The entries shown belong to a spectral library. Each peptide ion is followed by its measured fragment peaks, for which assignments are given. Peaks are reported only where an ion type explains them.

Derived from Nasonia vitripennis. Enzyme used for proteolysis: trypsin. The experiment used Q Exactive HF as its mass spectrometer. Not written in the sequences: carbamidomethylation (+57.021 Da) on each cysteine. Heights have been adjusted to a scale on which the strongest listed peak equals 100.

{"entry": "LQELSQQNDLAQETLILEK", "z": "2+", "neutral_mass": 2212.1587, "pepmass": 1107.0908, "ms2": [[199.18, 8, "int. LI-28"], [201.12, 24, "int. LS"], [216.10, 7, "int. SQ"], [227.18, 7, "int. LI"], [229.12, 7, "int. DL"], [242.15, 79, "b(2)"], [243.13, 8, "int. EL"], [258.11, 17, "int. QE"], [258.14, 17, "y(2)-18"], [276.16, 24, "y(2)"], [329.18, 7, "int. LSQ"], [354.17, 9, "b(3)-17"], [371.19, 100, "b(3)"], [389.24, 76, "y(3)"], [458.22, 7, "int. QELS"], [484.28, 23, "b(4)"], [502.32, 34, "y(4)"], [615.40, 9, "y(5)"], [716.45, 21, "y(6)"], [827.43, 9, "b(7)"], [845.49, 19, "y(7)"], [956.52, 8, "y(8)-17"], [973.55, 30, "y(8)"], [1044.59, 41, "y(9)"], [1157.67, 27, "y(10)"], [1272.69, 22, "y(11)"], [1369.70, 9, "y(12)-17"], [1386.74, 46, "y(12)"], [1497.75, 24, "y(13)-17"], [1514.81, 32, "y(13)"], [1625.81, 9, "y(14)-17"], [1642.83, 20, "y(14)"], [1729.89, 56, "y(15)"], [1954.99, 7, "y(17)-17"]]}
Confidence in the match: 0.99

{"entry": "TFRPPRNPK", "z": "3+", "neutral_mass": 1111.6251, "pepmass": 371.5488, "ms2": [[84.08, 100, "immonium K-17"], [112.09, 10, "immonium R-17"], [120.08, 17, "immonium F"], [129.10, 62, "y(1)-18"], [130.09, 15, "y(1)-17"], [147.11, 23, "y(1)"], [203.12, 11, "b(3)^2+"], [221.13, 43, "a(2)"], [226.15, 16, "y(2)-18"], [244.17, 23, "y(2)"], [304.18, 11, "int. FR"], [337.86, 5, "y(8)^3+"], [354.71, 26, "y(6)^2+"], [365.54, 13, "precursor-18^3+"], [365.88, 15, "precursor-17^3+"], [369.21, 5, "b(6)-18^2+"], [378.22, 16, "b(6)^2+"], [405.22, 12, "b(3)"], [424.25, 40, "y(7)-17^2+"], [426.23, 15, "b(7)-18^2+"], [432.76, 29, "y(7)^2+"], [435.24, 94, "b(7)^2+"], [475.26, 5, "b(8)-17^2+"], [483.77, 17, "b(8)^2+"], [497.79, 74, "y(8)-17^2+"], [506.29, 75, "y(8)^2+"], [611.36, 5, "y(5)"], [691.39, 11, "y(6)-17"], [708.41, 13, "y(6)"]]}
Confidence in the match: 0.99

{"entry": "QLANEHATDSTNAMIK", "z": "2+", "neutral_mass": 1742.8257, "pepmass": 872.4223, "ms2": [[129.10, 34, "y(1)-18"], [130.09, 9, "y(1)-17"], [147.11, 17, "y(1)"], [214.15, 8, "a(2)"], [260.20, 18, "y(2)"], [391.24, 7, "y(3)"], [462.27, 5, "y(4)"], [594.78, 8, "y(11)^2+"], [668.29, 12, "b(13)-18^2+"], [668.79, 14, "b(13)-17^2+"], [677.30, 12, "b(13)^2+"], [751.84, 8, "y(14)^2+"], [764.38, 13, "b(7)"], [808.40, 8, "y(15)^2+"], [863.42, 38, "precursor-18^2+"], [863.91, 100, "precursor-17^2+"], [980.47, 15, "y(9)"], [1051.51, 19, "y(10)"], [1188.56, 16, "y(11)"], [1317.63, 14, "y(12)"], [1336.56, 9, "b(13)-17"], [1467.60, 10, "b(14)-17"]]}
Confidence in the match: 0.99

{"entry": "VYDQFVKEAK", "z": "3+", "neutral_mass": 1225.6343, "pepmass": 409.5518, "ms2": [[101.07, 12, "immonium Q"], [102.05, 6, "immonium E"], [120.08, 17, "immonium F"], [129.10, 57, "y(1)-18"], [130.09, 19, "y(1)-17"], [136.08, 100, "immonium Y"], [147.11, 36, "y(1)"], [218.15, 19, "y(2)"], [235.14, 22, "a(2)"], [391.16, 7, "int. DQF"], [407.15, 6, "int. YDQ"], [416.24, 7, "y(7)-18^2+"], [416.73, 13, "y(7)-17^2+"], [425.24, 6, "y(7)^2+"], [428.25, 6, "int. VKEA"], [475.29, 11, "y(4)"], [482.76, 14, "y(8)^2+"], [564.29, 15, "y(9)^2+"], [574.35, 10, "y(5)"], [721.42, 21, "y(6)"]]}
Confidence in the match: 0.99

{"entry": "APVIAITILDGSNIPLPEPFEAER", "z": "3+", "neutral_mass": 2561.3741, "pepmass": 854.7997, "ms2": [[183.15, 12, "int. IP-28"], [199.11, 4, "int. PE-28"], [199.18, 3, "int. IL-28"], [200.14, 3, "int. NI-28"], [211.14, 7, "int. IP"], [227.10, 7, "int. PE"], [227.17, 2, "int. IL"], [228.13, 8, "int. NI"], [268.17, 4, "b(3)"], [310.21, 3, "int. PVI"], [353.25, 3, "a(4)"], [374.69, 4, "y(6)^2+"], [375.20, 4, "y(3)"], [381.25, 8, "b(4)"], [452.28, 8, "b(5)"], [487.21, 2, "y(4)-17"], [487.73, 15, "y(8)^2+"], [494.33, 3, "int. PVIAI"], [565.37, 9, "b(6)"], [592.80, 2, "y(10)^2+"], [648.41, 9, "b(7)-18"], [666.42, 6, "b(7)"], [748.36, 23, "y(6)"], [761.49, 13, "b(8)-18"], [877.40, 2, "y(7)"], [892.60, 4, "b(9)"], [974.46, 50, "y(8)"], [1007.62, 5, "b(10)"], [1064.62, 4, "b(11)"], [1087.54, 5, "y(9)"], [1133.66, 5, "b(12)-18"], [1184.59, 100, "y(10)"], [1247.69, 4, "b(13)-18"], [1265.71, 4, "b(13)"], [1297.67, 2, "y(11)"], [1378.79, 3, "b(14)"]]}
Confidence in the match: 0.99